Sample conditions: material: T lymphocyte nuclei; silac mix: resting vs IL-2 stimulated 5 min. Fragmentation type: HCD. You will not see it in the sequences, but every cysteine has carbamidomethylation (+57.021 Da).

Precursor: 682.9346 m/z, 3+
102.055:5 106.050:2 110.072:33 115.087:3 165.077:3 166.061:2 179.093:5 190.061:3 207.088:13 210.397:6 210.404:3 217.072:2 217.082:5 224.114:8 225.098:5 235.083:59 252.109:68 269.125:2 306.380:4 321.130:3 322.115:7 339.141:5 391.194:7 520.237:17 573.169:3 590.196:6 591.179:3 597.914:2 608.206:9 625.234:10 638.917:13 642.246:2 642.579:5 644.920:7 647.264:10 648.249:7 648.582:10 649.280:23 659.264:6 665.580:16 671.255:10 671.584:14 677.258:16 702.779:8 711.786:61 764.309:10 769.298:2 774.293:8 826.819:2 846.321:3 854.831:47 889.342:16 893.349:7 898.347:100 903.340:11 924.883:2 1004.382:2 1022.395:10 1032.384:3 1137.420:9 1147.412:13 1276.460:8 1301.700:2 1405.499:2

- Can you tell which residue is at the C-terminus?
  It is serine (S).

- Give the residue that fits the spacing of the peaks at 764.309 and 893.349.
  It works out to 129.040, which fits glutamate (E) (residue mass 129.043).

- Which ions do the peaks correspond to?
  y15++	898.347
b2+	252.109
y11++	711.786
b2-NH3+	235.083
y14++	854.831
imm(H)	110.072
y5+	649.280
y4+	520.237
y15-H2O++	889.342
p-NH3+++	677.258
internal HS-H2O	207.088
y6+	764.309
b6+	625.234
y8+	1022.395
y10++	647.264
b6-NH3+	608.206
y9+	1137.420
y11-H2O++	702.779
a2+	224.114
y7+	893.349
b3-NH3+	322.115
y3+	391.194
y16+++	644.920
imm(E)	102.055
b3+	339.141
y2-H2O+	217.082
internal HS	225.098
b3-H2O+	321.130
y14-NH3++	846.321
y12++	769.298
b11++	642.246
y1+	106.050
y8-H2O+	1004.382

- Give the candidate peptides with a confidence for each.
  NHSGNDERDEEDEERES
Confidence: almost certain, 99%
Alternative assignments: none found